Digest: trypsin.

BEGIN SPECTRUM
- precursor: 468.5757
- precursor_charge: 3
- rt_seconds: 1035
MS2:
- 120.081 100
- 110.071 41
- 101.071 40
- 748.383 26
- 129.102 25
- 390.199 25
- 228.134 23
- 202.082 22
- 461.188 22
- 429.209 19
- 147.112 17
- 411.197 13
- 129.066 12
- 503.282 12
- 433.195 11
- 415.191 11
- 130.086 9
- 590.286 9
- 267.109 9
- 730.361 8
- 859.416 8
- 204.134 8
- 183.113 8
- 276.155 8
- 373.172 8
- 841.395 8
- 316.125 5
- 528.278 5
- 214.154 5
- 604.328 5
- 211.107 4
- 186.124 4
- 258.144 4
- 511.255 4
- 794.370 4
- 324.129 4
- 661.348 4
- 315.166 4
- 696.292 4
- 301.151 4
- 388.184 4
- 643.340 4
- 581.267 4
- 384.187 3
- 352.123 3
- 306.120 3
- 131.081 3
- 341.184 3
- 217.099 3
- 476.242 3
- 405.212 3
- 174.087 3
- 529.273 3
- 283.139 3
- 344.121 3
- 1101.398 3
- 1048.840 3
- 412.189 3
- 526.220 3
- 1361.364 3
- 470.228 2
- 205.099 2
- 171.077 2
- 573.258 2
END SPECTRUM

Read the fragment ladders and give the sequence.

Precursor: m/z 468.5757; charge: 3+; neutral mass: 1402.705 Da.

The y series goes from the C-terminus, and its starting value is water plus a proton (19.018):
y1 147.112: +128.094 = K
y2 276.155: +129.043 = E
y3 390.199: +114.044 = N
y4 503.282: +113.083 = L/I
y5 604.328: +101.046 = T
y6 661.348: +57.020 = G
y7 748.383: +87.035 = S
The gap from the last y ion to the whole peptide (MH+) is 655.33, which corresponds to a gap that this step does not resolve

b fragments, read from the N-terminus, starting with one proton (1.007):
b2 228.134: +227.127 = a gap that fits A + R, or L/I + N, or Q + V (order open)
b3 315.166: +87.032 = S
b4 429.209: +114.043 = N
b5 528.278: +99.069 = V

Between the cleavages of b 528.278 and y 748.383, by the precursor mass: 128.06 = Q

The steps fix [227.127]SNVQSGTLNEK, where a mass stands for residues that they leave open. Mass does not tell L from I, so L stands for either.

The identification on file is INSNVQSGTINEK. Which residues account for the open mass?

227.127 = IN (calculated 227.127)
Total: 1402.705 Da calculated, 1402.705 Da from the precursor.

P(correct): 99%
Peak labels: 101.071 -> immonium Q, 748.383 -> y7, 129.102 -> y1-H2O, 390.199 -> y3, 228.134 -> b2, 429.209 -> b4, 147.112 -> y1, 411.197 -> b4-H2O, 503.282 -> y4, 415.191 -> internal-NSNV, 130.086 -> y1-NH3, 859.416 -> y8-NH3, 276.155 -> y2, 373.172 -> y3-NH3, 316.125 -> internal-NSN, 528.278 -> b5, 604.328 -> y5, 211.107 -> b2-NH3, 258.144 -> y2-H2O, 511.255 -> b5-NH3, 661.348 -> y6, 315.166 -> b3, 301.151 -> internal-SNV, 643.340 -> y6-H2O, 283.139 -> internal-SNV-H2O
Likely interfering peptide: HEGHFGFNASNGK/3 at m/z 467.88, with 204.134 -> y2, 267.109 -> b2, 324.129 -> b3, 405.212 -> y4, 461.188 -> b4, 476.242 -> y5, 590.286 -> y6